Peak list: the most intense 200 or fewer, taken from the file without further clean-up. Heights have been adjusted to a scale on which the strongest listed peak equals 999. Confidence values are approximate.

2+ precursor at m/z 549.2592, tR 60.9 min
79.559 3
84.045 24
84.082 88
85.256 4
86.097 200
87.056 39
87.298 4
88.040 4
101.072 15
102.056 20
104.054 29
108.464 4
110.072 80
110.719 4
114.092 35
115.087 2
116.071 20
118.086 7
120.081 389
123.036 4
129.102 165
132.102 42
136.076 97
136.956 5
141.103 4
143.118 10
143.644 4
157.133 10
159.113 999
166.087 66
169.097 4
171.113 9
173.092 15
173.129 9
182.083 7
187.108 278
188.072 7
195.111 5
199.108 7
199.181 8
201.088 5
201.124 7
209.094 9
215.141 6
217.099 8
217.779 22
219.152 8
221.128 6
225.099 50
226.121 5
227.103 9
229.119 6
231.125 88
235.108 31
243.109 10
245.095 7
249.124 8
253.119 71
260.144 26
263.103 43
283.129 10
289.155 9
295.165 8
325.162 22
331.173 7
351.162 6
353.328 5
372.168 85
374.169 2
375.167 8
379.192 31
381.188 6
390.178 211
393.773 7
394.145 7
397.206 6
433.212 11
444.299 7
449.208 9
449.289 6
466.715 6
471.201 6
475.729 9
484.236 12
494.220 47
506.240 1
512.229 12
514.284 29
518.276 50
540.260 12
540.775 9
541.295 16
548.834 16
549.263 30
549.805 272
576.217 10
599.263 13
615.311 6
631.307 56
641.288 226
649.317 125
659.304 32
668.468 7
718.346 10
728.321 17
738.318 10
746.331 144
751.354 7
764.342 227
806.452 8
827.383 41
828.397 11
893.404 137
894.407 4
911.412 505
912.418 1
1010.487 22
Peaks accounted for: 166.09 y1; 253.12 y2; 390.18 y3; 518.28 y4; 649.32 y5; 325.16 y5++; 764.34 y6; 911.41 y7; 1010.49 y8; 187.11 b2; 449.21 b4; 466.72 b8++; 235.11 y2-H2O; 372.17 y3-H2O; 631.31 y5-H2O; 746.33 y6-H2O; 893.40 y7-H2O; 169.10 b2-H2O; 827.38 b7-H2O; 159.11 a2; 540.26 prec-H2O++; 549.26 prec++; 225.10 internal HS; 260.14 internal MK; 263.10 internal FD; 394.15 internal FDM; 397.21 internal MKH; 484.24 internal MKHS; 512.23 internal DMKH; 84.08 immonium K-NH3; 88.04 immonium D; 104.05 immonium M; 110.07 immonium H; 120.08 immonium F; 894.41 y7-H2O isotope; 912.42 y7 isotope
Suggested sequence: SVFDMKHSF (prob. 99%)
Molecular formula: C50H72N12O14S
Calculated mass: 1096.5012 Da
Precursor mass error: +2.4 ppm
Share of listed intensity explained: 67%
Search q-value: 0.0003
Source protein: DDB1- and CUL4-associated factor 1 (DCAF1, Q9Y4B6)
Organism: Homo sapiens
Precursor neutral mass: 1096.504 Da
Order not shown by the fragments: none

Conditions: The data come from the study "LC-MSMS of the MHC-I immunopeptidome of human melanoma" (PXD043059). The sample was taken from Homo sapiens. Recorded for this sample: extract: MHC class I immunoprecipitated peptides. There was no protease digestion in this experiment. MS used: orbitrap.